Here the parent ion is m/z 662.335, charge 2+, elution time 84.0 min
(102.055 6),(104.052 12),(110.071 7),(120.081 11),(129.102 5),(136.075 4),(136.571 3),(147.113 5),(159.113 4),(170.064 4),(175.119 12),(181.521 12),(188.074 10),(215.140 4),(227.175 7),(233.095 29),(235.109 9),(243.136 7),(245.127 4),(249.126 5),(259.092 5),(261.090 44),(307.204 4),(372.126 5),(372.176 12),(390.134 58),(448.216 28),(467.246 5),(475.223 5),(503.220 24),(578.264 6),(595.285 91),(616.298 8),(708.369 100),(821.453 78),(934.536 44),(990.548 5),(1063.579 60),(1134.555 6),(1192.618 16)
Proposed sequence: MEELLIFGSER (0.99)
Protein match: K Homology domain-containing protein (TGME49_209210, S8FEY2) | Species: Toxoplasma gondii | Precursor neutral mass: 1322.655 Da | Order not shown by the fragments: G8-E10
Identified fragments: [(102.055, "immonium E"), (104.052, "immonium M"), (120.081, "immonium F"), (175.119, "y1+"), (215.140, "EL-CO internal"), (227.175, "LL internal"), (233.095, "a2+"), (243.136, "EL internal"), (259.092, "EE internal"), (261.090, "b2+"), (372.126, "b3-H2O+"), (372.176, "EEL internal"), (390.134, "b3+"), (448.216, "y4+"), (475.223, "a4+"), (503.220, "b4+"), (578.264, "y5-NH3+"), (595.285, "y5+"), (616.298, "b5+"), (708.369, "y6+"), (821.453, "y7+"), (934.536, "y8+"), (1063.579, "y9+"), (1192.618, "y10+")]

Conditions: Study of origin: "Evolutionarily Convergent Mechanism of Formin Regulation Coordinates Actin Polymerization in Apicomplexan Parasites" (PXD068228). Sample origin: Toxoplasma gondii ME49. Experimental condition: strain: ME49; extract: in-gel tryptic digest. Proteins were proteolysed with trypsin. Spectra were acquired on Orbitrap Eclipse.